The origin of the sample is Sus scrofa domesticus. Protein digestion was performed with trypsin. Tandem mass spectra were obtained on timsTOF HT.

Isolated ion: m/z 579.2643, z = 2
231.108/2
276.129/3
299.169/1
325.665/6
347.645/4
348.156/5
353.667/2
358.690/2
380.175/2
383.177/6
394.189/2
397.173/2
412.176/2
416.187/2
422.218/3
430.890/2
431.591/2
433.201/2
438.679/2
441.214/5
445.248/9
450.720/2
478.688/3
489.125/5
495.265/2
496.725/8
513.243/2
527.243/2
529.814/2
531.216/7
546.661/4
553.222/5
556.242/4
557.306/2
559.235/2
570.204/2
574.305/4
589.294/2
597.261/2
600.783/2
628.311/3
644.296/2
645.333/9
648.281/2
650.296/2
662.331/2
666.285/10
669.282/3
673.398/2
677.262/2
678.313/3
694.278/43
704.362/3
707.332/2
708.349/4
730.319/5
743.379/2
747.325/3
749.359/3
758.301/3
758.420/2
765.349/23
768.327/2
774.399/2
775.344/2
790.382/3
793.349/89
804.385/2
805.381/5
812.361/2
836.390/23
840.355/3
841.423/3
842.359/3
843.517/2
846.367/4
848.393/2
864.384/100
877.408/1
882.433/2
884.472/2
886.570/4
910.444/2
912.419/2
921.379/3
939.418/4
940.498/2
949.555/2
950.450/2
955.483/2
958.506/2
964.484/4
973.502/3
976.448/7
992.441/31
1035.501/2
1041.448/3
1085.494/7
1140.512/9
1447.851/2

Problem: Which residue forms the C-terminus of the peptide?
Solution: Phenylalanine, written F.

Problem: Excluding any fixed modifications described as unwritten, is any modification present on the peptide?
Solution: No, nothing to report.

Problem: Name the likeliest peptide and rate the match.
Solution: DSGRDYVAQF (confidence 95%)

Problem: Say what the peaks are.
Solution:
b8	864.384
b7	793.349
b6	694.278
b9	992.441
a8	836.390
a7	765.349
a6	666.285
b9^2+	496.725
b5	531.216
y3-NH3	348.156
y7-NH3^2+	441.214
b6^2+	347.645
b8-H2O	846.367
b7-H2O	775.344
b7^2+	397.173
y9-NH3^2+	513.243
b4	416.187
VAQ internal	299.169

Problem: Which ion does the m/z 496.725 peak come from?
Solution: The ion observed at m/z 496.725 is b9^2+. It represents the first 9 residues (DSGRDYVAQ), charge 2+.

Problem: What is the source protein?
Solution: Apolipoprotein A-I (APOA1, P18648), residues 47 to 56 (other genes whose proteins hold it: 4).